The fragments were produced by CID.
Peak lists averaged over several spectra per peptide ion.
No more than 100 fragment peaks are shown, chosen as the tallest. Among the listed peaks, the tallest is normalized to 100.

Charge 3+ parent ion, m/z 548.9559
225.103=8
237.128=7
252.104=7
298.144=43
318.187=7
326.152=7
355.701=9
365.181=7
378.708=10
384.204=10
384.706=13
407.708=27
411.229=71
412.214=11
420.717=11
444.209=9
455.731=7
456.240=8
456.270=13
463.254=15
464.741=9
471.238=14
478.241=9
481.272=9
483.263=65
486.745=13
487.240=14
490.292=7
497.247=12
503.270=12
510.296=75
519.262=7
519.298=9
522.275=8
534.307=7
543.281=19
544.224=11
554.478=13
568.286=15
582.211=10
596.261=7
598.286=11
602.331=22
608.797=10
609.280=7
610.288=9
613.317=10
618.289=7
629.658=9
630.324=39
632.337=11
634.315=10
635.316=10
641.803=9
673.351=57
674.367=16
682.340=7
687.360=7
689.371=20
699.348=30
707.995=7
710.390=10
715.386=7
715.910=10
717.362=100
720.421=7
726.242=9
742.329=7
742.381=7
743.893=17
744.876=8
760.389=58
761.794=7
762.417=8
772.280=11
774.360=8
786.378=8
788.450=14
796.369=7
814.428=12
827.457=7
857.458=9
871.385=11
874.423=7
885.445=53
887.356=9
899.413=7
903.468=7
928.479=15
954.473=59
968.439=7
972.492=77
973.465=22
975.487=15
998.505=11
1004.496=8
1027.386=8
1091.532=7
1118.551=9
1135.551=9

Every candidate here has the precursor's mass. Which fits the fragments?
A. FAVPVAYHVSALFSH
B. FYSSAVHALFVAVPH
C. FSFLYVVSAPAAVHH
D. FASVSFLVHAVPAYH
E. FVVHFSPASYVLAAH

Candidate E.

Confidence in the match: 99%
Annotation: 717.362 b6 | 972.492 b9 | 510.296 y5 | 411.229 y4 | 483.263 b4 | 954.473 b9-H2O | 760.389 y7 | 673.351 y6 | 885.445 b8 | 298.144 y3 | 630.324 b5 | 699.348 b6-H2O | 407.708 b7++ | 602.331 a5 | 689.371 a6 | 543.281 prec-NH3+++ | 674.367 b12++ | 928.479 y9 | 463.254 internal SYVL | 568.286 b10++ | 487.240 b9++ isotope | 486.745 b9++ | 814.428 b7 | 608.797 b11-H2O++ | 384.204 internal VHF | 1135.551 b10 | 857.458 a8 | 464.741 y9++ | 742.381 y7-H2O | 237.128 internal VH | 455.731 y9-H2O++